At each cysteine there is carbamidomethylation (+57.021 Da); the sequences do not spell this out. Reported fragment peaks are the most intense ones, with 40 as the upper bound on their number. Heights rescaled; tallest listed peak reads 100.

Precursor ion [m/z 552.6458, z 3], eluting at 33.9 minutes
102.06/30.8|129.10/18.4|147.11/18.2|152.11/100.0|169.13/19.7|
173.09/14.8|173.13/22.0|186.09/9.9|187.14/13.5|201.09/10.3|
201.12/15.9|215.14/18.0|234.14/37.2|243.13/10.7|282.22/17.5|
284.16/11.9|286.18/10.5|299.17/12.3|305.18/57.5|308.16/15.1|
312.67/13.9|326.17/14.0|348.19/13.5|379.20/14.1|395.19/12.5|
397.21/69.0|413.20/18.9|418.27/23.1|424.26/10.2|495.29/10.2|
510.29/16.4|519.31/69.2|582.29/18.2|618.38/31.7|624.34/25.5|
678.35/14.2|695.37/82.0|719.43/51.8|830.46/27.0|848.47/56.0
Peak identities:
y1	147.11
y2	234.14
y3	305.18
y4	418.27
y5	519.31
y6	618.38
y7	719.43
y8	848.47
b2	201.09
b3	397.21
b4	510.29
b5	624.34
b5++	312.67
b6	695.37
b6++	348.19
y1-H2O	129.10
y4-NH3++	201.12
y8-H2O	830.46
b3-H2O	379.20
b6-NH3	678.35
a2	173.09
internal-NA	186.09
internal-TI-CO	187.14
internal-TI	215.14
internal-LE	243.13
internal-TIA	286.18
internal-INA	299.17
internal-EK(+68.03)-H2O	308.16
internal-EK(+68.03)	326.17
internal-K(+68.03)IN	424.26
internal-K(+68.03)INA	495.29
Imm-E	102.06
Best candidate: AEK(+68.03)INALETVTIASK 99%
Modified residues: crotonylation on K3 | Theoretical neutral mass: 1654.9142 Da | Precursor neutral mass: 1654.916 Da | Residues whose order the peaks leave open: A1-E2

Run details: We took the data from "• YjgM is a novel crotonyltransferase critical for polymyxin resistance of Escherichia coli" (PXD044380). The sample comes from Escherichia coli. Conditions of this sample: material: whole-cell protein; genotype: wild type; extract: crotonyl-lysine peptide enrichment. The proteins had been digested by trypsin. Tandem mass spectra were obtained on Q Exactive by means of HCD fragmentation.